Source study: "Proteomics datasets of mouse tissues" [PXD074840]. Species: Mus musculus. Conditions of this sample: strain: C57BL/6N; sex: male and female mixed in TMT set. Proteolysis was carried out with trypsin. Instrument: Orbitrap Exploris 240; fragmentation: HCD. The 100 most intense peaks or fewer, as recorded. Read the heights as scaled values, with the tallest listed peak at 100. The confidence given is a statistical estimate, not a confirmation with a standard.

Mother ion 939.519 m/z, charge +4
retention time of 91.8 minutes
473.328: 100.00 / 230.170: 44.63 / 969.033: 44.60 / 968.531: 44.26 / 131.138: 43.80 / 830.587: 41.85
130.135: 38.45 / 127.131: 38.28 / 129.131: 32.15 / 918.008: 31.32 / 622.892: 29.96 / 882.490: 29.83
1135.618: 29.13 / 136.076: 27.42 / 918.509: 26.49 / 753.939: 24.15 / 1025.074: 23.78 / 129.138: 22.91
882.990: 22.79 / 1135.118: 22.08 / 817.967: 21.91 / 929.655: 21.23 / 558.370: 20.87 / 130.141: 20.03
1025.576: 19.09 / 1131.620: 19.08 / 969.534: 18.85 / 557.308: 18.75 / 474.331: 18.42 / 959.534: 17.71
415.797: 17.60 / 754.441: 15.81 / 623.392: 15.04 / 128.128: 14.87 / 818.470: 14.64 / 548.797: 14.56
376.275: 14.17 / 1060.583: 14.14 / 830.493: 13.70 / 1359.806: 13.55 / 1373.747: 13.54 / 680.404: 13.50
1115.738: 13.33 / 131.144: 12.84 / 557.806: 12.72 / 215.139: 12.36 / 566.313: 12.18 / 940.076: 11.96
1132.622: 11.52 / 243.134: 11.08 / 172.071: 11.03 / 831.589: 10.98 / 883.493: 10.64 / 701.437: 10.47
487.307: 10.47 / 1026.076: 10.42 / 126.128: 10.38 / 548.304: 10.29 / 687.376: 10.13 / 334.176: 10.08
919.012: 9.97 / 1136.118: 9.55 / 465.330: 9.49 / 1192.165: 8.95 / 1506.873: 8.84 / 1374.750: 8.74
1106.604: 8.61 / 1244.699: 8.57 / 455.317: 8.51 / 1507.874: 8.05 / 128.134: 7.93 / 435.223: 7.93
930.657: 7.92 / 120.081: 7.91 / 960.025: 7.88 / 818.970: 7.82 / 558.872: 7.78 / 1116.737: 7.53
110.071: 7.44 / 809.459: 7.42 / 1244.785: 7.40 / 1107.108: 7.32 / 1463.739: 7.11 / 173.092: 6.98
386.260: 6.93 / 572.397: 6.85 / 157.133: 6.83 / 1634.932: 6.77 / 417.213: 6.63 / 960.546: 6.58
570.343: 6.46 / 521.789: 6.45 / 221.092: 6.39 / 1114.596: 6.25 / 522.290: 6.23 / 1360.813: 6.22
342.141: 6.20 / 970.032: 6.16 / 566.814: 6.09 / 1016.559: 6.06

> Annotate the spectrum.
473.328,y(2)
230.170,whole tag
969.033,y(12) 2+ isotope
968.531,y(12) 2+
131.138,reporter
830.587,y(3)
130.135,reporter
127.131,reporter
129.131,reporter
918.008,y(11) 2+
622.892,y(6) 2+
882.490,y(10) 2+
1135.618,y(15) 2+ isotope
136.076,immonium Y
918.509,y(11) 2+ isotope
753.939,y(8) 2+
1025.074,y(13) 2+
129.138,reporter
882.990,y(10) 2+ isotope
1135.118,y(15) 2+
817.967,y(9) 2+
929.655,y(4)
558.370,y(5) 2+
130.141,reporter
1025.576,y(13) 2+ isotope
1131.620,b(9)
969.534,y(12) 2+ 2nd isotope
557.308,b(9)-H2O 2+
474.331,y(2) isotope
959.534,b(7)
415.797,y(3) 2+
754.441,y(8) 2+ isotope
623.392,y(6) 2+ isotope
128.128,reporter
818.470,y(9) 2+ isotope
376.275,y(1)
1060.583,b(8)
830.493,b(6)
1359.806,y(7)
1373.747,b(11)
680.404,y(7) 2+
1115.738,y(5)
131.144,reporter
557.806,b(9)-H2O 2+ isotope
215.139,int(TL)
566.313,b(9) 2+
1132.622,b(9) isotope
243.134,int(IE)
172.071,b(2)
831.589,y(3) isotope
883.493,y(10) 2+ 2nd isotope
701.437,int(TLK[TMT6plex]E)
487.307,int(K[TMT6plex]E)
1026.076,y(13) 2+ 2nd isotope
126.128,reporter
687.376,b(11) 2+
334.176,int(LGY)
919.012,y(11) 2+ 2nd isotope
1136.118,y(15) 2+ 2nd isotope
465.330,y(4) 2+
1506.873,y(8)
1374.750,b(11) isotope
1106.604,y(14) 2+
1244.699,b(10)
455.317,y(2)-H2O
1507.874,y(8) isotope
128.134,reporter
435.223,int(GYLT)
930.657,y(4) isotope
120.081,immonium F
818.970,y(9) 2+ 2nd isotope
558.872,y(5) 2+ isotope
1116.737,y(5) isotope
809.459,y(9)-NH3 2+
1244.785,y(6)
1107.108,y(14) 2+ isotope
173.092,int(TA)
572.397,int(TLK[TMT6plex])
1634.932,y(9)
960.546,b(7) isotope
521.789,b(8)-H2O 2+
221.092,int(GY)
1114.596,b(9)-NH3
522.290,b(8)-H2O 2+ isotope
1360.813,y(7) isotope
342.141,b(4)-H2O
970.032,y(12) 2+ 3rd isotope
566.814,b(9) 2+ isotope
1016.559,y(13)-NH3 2+

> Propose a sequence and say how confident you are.
NGSTLK[TMT6plex]ETAIELGYLTAEQFDEWVK[TMT6plex]PK[TMT6plex] [0.99]

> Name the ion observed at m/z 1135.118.
The ion observed at m/z 1135.118 is y(15) 2+. It represents the last 15 residues (GYLTAEQFDEWVKPK), charge 2+.